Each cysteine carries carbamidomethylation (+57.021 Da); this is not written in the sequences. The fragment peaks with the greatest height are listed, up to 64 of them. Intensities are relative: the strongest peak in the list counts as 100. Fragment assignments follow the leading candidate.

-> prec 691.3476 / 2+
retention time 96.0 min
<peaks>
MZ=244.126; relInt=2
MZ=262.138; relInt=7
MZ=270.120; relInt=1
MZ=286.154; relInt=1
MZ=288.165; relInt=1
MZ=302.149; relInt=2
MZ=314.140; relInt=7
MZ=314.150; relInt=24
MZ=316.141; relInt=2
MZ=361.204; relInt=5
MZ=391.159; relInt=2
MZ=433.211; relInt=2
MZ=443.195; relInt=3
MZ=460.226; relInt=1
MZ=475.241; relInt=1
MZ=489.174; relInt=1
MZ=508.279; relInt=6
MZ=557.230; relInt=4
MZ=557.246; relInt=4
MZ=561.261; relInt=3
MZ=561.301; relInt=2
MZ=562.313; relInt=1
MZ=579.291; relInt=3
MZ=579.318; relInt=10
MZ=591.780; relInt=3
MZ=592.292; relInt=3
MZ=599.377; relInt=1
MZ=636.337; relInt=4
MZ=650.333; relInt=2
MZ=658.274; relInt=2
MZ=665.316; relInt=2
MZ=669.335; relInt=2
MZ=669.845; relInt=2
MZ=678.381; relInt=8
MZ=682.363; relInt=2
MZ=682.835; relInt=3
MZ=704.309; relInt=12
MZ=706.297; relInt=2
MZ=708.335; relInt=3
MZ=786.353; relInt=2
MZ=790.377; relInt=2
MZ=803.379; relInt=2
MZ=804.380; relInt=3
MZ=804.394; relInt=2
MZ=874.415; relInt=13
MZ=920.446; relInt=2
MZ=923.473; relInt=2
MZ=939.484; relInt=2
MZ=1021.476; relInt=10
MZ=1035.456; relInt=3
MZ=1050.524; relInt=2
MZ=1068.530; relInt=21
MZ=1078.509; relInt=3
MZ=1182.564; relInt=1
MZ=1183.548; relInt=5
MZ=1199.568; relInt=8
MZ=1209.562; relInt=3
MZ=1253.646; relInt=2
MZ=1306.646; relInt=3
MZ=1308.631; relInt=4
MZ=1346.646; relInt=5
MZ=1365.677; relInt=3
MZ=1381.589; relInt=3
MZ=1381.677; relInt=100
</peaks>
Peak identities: 244.126 is y2-H2O, 262.138 is y2, 286.154 is a3, 314.150 is b3, 361.204 is y3, 391.159 is internal ENF, 443.195 is b4, 508.279 is y4, 557.246 is b5, 561.301 is y5-H2O, 579.318 is y5, 591.780 is y10-NH3 2+, 678.381 is y6, 682.835 is p-NH3 2+, 704.309 is b6, 786.353 is b7-NH3, 803.379 is b7, 874.415 is b8, 939.484 is y8, 1021.476 is b9, 1050.524 is y9-H2O, 1068.530 is y9, 1182.564 is y10-NH3, 1199.568 is y10, 1381.677 is p
Best candidate: T[Dehydrated]VMENFVAFVDK - 90%
Modified residues: dehydration on T1 | Elemental formula: C64H96N14O18S | Error: +4.2 ppm | Explained intensity: 72% | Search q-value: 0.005 | Order taken from the database: T1-V2, D11-K12

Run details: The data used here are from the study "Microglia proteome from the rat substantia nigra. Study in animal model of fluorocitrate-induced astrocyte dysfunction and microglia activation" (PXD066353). The biological material was derived from Rattus norvegicus. The sample: material: microglia sorted from substantia nigra; extract: tryptic peptides (SP3). Digestion of the proteins employed trypsin. Acquired on timsTOF Pro 2.